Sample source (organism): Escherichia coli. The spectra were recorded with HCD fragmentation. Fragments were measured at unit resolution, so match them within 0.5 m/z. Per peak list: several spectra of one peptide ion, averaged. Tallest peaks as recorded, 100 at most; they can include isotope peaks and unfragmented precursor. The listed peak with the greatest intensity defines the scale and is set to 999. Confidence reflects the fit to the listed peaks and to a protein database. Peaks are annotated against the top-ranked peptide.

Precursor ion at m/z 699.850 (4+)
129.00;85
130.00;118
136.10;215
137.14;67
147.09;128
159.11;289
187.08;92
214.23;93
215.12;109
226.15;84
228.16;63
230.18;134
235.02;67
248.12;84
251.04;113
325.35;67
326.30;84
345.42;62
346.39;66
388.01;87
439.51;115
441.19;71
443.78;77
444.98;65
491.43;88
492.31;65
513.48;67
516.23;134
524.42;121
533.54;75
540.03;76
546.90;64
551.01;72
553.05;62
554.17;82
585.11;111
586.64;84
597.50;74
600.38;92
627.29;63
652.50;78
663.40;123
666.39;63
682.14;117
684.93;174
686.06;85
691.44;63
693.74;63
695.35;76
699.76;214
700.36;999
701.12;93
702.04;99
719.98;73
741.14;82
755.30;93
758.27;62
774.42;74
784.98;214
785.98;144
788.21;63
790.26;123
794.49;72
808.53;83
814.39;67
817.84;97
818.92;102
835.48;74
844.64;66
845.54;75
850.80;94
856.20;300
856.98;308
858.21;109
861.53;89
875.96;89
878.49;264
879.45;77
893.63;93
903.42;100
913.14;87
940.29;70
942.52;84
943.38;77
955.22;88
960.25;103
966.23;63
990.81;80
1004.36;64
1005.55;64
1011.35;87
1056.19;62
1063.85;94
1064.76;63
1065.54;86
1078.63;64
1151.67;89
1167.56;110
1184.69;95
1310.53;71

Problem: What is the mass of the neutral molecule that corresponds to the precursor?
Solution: M = (m/z − 1.00728) × 4 = 2795.371 Da.

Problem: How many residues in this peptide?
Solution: The peptide is 23 residues long.

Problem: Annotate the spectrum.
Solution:
m/z 147.09: y1
m/z 516.23: y4
m/z 663.40: y5
m/z 878.49: y7
m/z 1151.67: y9
m/z 215.12: b2
m/z 691.44: b12++
m/z 960.25: b16++
m/z 774.42: y6-NH3
m/z 814.39: b14-H2O++
m/z 187.08: a2
m/z 861.53: y21+++ or y7-NH3
m/z 136.10: immonium Y
m/z 159.11: immonium W
m/z 879.45: y7 M+1

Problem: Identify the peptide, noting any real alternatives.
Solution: {"VDPQWAIHYSLAYTSWSQFQQLK": 0.99}

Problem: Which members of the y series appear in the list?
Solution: y1, y4, y5, y7 and y9.

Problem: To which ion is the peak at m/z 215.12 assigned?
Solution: m/z 215.12, ion b2, the first 2 residues (VD), charge 1+.

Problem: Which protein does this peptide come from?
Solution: Long-chain fatty acid transport protein (fadL, P10384), residues 308 to 330.